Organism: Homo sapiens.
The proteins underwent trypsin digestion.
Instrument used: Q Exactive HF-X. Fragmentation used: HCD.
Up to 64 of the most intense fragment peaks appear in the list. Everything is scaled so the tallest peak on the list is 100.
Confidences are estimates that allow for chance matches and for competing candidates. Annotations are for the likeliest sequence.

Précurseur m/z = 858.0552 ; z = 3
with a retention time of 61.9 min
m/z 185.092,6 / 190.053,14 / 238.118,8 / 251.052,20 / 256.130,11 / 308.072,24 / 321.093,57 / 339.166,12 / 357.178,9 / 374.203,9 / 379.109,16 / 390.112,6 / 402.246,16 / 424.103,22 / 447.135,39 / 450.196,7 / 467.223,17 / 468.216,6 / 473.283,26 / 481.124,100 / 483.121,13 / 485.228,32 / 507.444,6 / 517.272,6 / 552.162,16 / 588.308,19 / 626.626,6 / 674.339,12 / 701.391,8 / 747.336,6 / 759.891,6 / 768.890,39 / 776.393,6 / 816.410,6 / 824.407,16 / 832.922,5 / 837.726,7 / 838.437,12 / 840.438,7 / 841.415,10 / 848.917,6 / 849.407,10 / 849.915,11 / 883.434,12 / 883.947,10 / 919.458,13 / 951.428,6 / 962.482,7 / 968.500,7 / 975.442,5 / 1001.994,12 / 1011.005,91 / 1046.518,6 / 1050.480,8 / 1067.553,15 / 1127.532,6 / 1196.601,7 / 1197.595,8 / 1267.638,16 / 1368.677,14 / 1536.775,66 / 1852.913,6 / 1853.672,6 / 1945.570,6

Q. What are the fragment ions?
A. [(185.092, "internal PS"), (190.053, "b(1)"), (238.118, "internal APS-H2O"), (256.130, "internal APS"), (321.093, "b(2)"), (357.178, "internal PSAT"), (402.246, "y(3)"), (424.103, "b(3)"), (481.124, "b(4)"), (517.272, "y(4)"), (552.162, "b(5)"), (588.308, "y(5)"), (701.391, "y(6)"), (759.891, "y(14)-H2O++"), (768.890, "y(14)++"), (824.407, "y(15)-NH3++"), (832.922, "y(15)++"), (883.434, "y(16)++"), (962.482, "y(18)++"), (1001.994, "y(19)-H2O++"), (1011.005, "y(19)++"), (1046.518, "y(20)++"), (1067.553, "y(9)"), (1196.601, "y(10)"), (1197.595, "y(10) M+1"), (1267.638, "y(11)"), (1368.677, "y(12)"), (1536.775, "y(14)")]

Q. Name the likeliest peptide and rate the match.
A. {"(+42.01)-M(+15.99)MCGAPSATQPATAETQHIADQVR": "90%", "(+42.01)-MM(+15.99)CGAPSATQPATAETQHIADQVR": "10%"}

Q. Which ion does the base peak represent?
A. m/z 481.124 represents b(4), namely the first 4 residues (MMCG), charge 1+.

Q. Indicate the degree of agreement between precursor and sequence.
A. theoretical_mz=858.0578; error=-3.0 ppm.

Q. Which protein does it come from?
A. Cystatin-B (CSTB, P04080), residues 1 to 24.